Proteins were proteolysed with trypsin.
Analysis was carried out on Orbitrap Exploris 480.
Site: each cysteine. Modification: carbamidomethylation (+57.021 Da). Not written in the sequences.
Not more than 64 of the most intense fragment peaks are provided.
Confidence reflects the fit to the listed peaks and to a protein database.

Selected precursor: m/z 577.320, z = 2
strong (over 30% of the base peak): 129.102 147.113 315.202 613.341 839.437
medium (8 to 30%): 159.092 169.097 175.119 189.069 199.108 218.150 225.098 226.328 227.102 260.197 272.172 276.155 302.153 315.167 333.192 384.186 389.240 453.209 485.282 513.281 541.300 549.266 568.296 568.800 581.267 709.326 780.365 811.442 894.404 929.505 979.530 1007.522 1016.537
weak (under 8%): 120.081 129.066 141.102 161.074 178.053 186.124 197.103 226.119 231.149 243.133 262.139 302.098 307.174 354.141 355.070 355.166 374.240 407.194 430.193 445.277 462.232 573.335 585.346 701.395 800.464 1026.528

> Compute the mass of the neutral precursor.
It comes to 1152.625 Da, via (m/z − 1.00728) × 2.

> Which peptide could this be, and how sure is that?
RSQLQPEPAK
Match confidence: confident, 99%
Not ruled out: -

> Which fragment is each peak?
{"129.102": "y1-H2O", "147.113": "y1", "218.150": "y2", "307.174": "b5^2+", "315.202": "y3", "485.282": "b4", "541.300": "y5", "585.346": "a5", "613.341": "b5", "811.442": "a7", "839.437": "b7", "979.530": "a9", "1007.522": "b9"}
Further peaks fit a co-eluting peptide: HSEVQQANLK (2+), giving b2 225.098, y2 260.197, b3 354.141, y3 374.240, y4 445.277, b4 453.209, y5 573.335, b5 581.267, y6 701.395, b6 709.326, b7 780.365, y7 800.464, b8 894.404, y8 929.505, y9 1016.537